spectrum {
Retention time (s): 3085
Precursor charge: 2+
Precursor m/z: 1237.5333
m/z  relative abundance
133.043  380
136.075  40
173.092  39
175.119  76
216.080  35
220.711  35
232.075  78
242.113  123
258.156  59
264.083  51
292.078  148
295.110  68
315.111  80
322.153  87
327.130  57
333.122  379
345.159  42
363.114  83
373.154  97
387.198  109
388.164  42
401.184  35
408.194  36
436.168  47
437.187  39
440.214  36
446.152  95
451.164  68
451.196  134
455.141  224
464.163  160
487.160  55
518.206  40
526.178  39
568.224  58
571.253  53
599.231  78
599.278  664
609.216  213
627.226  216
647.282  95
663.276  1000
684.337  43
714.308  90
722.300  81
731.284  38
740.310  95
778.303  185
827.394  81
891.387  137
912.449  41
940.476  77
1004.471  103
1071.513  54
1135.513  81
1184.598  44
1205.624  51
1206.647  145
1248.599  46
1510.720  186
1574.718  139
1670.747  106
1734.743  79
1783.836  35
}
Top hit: TAC(+57.02)MYIC(+57.02)PNDLMILDPDEM(+15.99)R
Probability: 0.99
PTMs: carbamidomethylation on C3, carbamidomethylation on C7 and oxidation on M19; Formula: C102H164N26O35S5; Theoretical neutral mass: 2473.0456 Da; Intensity explained: 88%; Cleavages seen: 15 of 19; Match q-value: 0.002; Organism: Oceanidesulfovibrio marinus; Neutral mass: 2473.052 Da; Residues the ladder does not order: T1-A2, P8-D10, P16-D17
Peaks accounted for: C(cam) immonium (133.043); Y immonium (136.075); b2 (173.092); y1 (175.119); int AC(+57.02) (232.075); y2-CH4SO (258.156); int C(+57.02)M-CO (264.083); int C(+57.02)M (292.078); int MY (295.110); b3-H2O (315.111); y2 (322.153); int PND (327.130); b3 (333.122); int AC(+57.02)M (363.114); y3-CH4SO (387.198); int MYI (408.194); a4 (436.168); int YIC(+57.02) (437.187); int PNDL (440.214); b4-H2O (446.152); y3 (451.196); int C(+57.02)MY (455.141); b4 (464.163); int C(+57.02)PND (487.160); int AC(+57.02)MY (526.178); int C(+57.02)MYI (568.224); int PNDLM (571.253); a5 (599.231); y5-CH4SO (599.278); b5-H2O (609.216); b5 (627.226); y5 (663.276); int PNDLMI (684.337); y6-CH4SO (714.308); b6-H2O (722.300); b6 (740.310); y6 (778.303); y7-CH4SO (827.394); y7 (891.387); y8-CH4SO (940.476); y8 (1004.471); y9-CH4SO (1071.513); y9 (1135.513); y10-CH4SO (1184.598); y10 (1248.599); y13-CH4SO (1510.720); y13 (1574.718); y14-CH4SO (1670.747); y14 (1734.743); y15-CH4SO (1783.836)

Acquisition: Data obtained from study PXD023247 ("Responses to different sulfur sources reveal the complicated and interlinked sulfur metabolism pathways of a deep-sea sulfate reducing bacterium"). Organism of origin: Oceanidesulfovibrio marinus. Digestion of the proteins employed trypsin. The fragmentation method was HCD, and the measurements were made on Q Exactive Plus.